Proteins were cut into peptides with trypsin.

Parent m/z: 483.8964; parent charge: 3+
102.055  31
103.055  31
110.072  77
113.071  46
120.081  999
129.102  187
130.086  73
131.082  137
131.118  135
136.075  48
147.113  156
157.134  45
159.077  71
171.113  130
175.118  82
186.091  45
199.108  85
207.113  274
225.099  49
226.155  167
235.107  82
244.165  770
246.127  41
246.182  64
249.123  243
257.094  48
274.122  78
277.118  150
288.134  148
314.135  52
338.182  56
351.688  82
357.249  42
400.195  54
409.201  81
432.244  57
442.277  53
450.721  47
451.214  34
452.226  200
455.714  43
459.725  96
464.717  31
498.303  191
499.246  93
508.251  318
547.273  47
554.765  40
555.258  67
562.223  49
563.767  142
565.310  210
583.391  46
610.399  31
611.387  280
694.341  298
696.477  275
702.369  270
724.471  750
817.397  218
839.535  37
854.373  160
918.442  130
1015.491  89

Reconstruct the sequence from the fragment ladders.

In neutral form, the 3+ precursor at m/z 483.8964 has a mass of 1448.667 Da.

y-ion ladder, read starting at the C-terminus, from H2O plus a proton (19.018):
y1 175.118: +156.100 = R
y2 338.182: +163.064 = Y
y3 452.226: +114.044 = N
y4 565.310: +113.084 = L/I
y5 702.369: +137.059 = H
y6 817.397: +115.028 = maybe D
y7 918.442: +101.045 = T
y8 1015.491: +97.049 = P
What remains between the final y ion and the whole peptide (MH+)? 434.18 = a gap, not read here

From these steps alone: [434.18 Da]PT[115.028 Da]HLNYR. Any L could be I.

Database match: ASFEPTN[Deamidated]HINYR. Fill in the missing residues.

The gap of 434.18 is ASFE, calculated 434.180.
The gap of 115.028 is N[Deamidated], calculated 115.027.
Whole peptide: calculated 1448.668 Da, measured 1448.667.

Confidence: 99%
Fragment matches:
- y1, 175.118
- y2, 338.182
- y3, 452.226
- y4, 565.310
- y5, 702.369
- y5 2+, 351.688
- y6, 817.397
- y6 2+, 409.201
- y7, 918.442
- y7 2+, 459.725
- y8, 1015.491
- y8 2+, 508.251
- b2, 159.077
- y7-H2O 2+, 450.721
- y7-NH3 2+, 451.214
- y8-H2O 2+, 499.246
- y9-H2O 2+, 563.767
- b3-H2O, 288.134
- a2, 131.082
- internal PTN[Deamidated], 314.135
- immonium E, 102.055
- immonium H, 110.072
- immonium F, 120.081
- immonium Y, 136.075